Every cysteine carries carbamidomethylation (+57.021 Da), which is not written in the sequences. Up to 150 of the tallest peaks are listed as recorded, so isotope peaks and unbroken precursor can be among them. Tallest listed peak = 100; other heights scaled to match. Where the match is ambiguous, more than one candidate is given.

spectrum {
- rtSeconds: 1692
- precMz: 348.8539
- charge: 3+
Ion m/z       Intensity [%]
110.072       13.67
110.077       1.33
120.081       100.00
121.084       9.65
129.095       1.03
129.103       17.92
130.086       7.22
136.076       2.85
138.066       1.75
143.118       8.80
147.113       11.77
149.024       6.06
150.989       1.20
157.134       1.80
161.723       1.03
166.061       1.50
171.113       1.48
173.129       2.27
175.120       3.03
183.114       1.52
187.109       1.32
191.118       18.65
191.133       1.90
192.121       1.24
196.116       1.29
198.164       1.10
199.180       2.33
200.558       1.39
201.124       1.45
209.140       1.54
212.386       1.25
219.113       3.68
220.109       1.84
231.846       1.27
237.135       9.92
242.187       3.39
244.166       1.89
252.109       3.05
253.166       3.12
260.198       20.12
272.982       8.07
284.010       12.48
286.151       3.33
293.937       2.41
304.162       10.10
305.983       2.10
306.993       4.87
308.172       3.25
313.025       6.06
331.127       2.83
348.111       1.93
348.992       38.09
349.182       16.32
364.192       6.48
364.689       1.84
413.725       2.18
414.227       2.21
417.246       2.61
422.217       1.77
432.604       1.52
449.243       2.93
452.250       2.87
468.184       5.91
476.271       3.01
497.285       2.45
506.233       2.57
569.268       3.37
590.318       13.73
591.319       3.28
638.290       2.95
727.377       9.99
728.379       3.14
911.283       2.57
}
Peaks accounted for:
| m/z | ion |
|---|---|
| 147.113 | y(1) +K |
| 260.198 | y(2) +L |
| 476.271 | y(4) +SQ(deam) |
| 590.318 | y(5) +N |
| 727.377 | y(6) +H |
| 364.192 | y(6)^2+ |
| 413.725 | y(7)^2+ +V |
| 449.243 | y(8)^2+ +A |
| 219.113 | b(2) +FA |
| 129.103 | y(1)-H2O |
| 130.086 | y(1)-NH3 |
| 242.187 | y(2)-H2O |
| 191.118 | a(2) |
| 143.118 | int AV-CO |
| 171.113 | int AV |
| 209.140 | int VH-CO |
| 237.135 | int VH |
| 252.109 | int HN |
| 308.172 | int AVH |
| 331.127 | int NSQ(deam) |
| 422.217 | int AVHN |
| 468.184 | int HNSQ(deam) |
| 110.072 | immonium H |
| 120.081 | immonium F |
| 121.084 | immonium F isotope |
| 192.121 | a(2) isotope |
| 414.227 | y(7)^2+ isotope |
| 591.319 | y(5) isotope |
| 728.379 | y(6) isotope |
Call: FAVHNSQ(deam)LK
How sure: fairly high
Other possibilities: FAVHN(deam)SQLK - very low
Formula: C47H73N13O14
Calculated monoisotopic mass: 1043.5400 Da
Mass error: -0.1 ppm
Explained intensity: 63%
Species: Homo sapiens
Precursor neutral mass: 1043.540 Da

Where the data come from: Sampled organism(s): Homo sapiens. MS/MS fragmentation: HCD.